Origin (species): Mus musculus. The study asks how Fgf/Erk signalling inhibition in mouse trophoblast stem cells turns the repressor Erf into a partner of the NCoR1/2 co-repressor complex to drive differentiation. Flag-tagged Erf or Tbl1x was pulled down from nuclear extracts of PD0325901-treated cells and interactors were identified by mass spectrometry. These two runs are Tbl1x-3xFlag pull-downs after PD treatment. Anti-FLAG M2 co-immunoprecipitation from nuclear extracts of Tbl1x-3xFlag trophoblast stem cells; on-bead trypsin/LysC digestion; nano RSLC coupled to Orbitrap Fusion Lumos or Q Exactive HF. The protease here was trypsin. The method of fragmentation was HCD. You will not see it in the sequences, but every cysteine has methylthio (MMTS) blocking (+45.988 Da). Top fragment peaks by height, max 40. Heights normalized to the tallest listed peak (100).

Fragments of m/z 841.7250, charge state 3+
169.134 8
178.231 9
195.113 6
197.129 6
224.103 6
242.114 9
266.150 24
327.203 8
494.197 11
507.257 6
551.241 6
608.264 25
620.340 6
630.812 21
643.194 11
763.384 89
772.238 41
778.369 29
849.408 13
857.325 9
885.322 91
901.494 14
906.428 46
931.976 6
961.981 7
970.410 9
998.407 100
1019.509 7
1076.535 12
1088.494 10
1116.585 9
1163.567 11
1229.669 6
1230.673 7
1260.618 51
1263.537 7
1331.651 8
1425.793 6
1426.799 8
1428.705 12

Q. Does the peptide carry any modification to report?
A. Yes; acetylation on the N-terminus.

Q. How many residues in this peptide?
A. The peptide has 25 residues.

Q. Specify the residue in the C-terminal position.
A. Arginine (R).

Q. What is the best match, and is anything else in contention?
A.
* [+42.0106]-AENHCELLPPAPSGLGAGLGGGLCR (99%)

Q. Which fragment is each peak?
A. 998.407 (b8), 885.322 (b7), 763.384 (y17^2), 1260.618 (y14), 906.428 (y10), 772.238 (b6), 778.369 (y8), 608.264 (y6), 266.150 (int PPA), 630.812 (y14^2), 849.408 (y9), 1428.705 (y16), 1076.535 (y12), 494.197 (b4), 643.194 (b5), 1163.567 (y13), 857.325 (a7), 970.410 (a8), 242.114 (int PSG), 1331.651 (y15), 1263.537 (b11), 1019.509 (y11), 195.113 (int PP), 551.241 (y5), 507.257 (int PPAPSG), 224.103 (int PSG-18), 931.976 (y20-18^2)

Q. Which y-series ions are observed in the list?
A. y5, y6, y8, y9, y10, y11, y12, y13, y14, y15, y16 and y17.

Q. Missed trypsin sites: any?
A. It has none.

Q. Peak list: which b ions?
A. b4, b5, b6, b7, b8 and b11.

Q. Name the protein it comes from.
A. BTB/POZ domain-containing protein KCTD5 (Kctd5, Q8VC57), residues 2 to 26.